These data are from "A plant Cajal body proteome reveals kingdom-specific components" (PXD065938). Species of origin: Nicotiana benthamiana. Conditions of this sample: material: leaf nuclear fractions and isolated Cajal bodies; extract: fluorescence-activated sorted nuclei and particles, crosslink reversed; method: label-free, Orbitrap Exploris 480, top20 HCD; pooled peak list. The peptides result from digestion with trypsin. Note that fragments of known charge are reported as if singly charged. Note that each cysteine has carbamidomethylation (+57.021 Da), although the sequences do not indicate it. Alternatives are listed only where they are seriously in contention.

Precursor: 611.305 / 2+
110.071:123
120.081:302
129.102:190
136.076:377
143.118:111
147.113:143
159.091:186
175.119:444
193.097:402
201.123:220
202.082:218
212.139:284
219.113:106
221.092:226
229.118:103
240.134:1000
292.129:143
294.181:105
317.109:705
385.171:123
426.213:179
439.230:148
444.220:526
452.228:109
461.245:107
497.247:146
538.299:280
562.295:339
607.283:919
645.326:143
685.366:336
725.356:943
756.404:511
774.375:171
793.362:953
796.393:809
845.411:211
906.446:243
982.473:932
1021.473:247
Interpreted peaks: {"136.076": "immonium Y", "159.091": "immonium W", "175.119": "y1", "212.139": "a2", "240.134": "b2", "426.213": "b3", "444.220": "y4-NH3", "461.245": "y4", "497.247": "b4", "562.295": "y5", "725.356": "y6", "796.393": "y7", "982.473": "y8"}
Leading candidate: [Delta:H(2)C(2)]-VNWAYTSAQR
Chance of being right: 85%
Could also be: something else, 15%
PTMs: an acetaldehyde adduct on the N-terminus
Monoisotopic mass: 1220.5938 Da
Cleavages seen: 6 of 9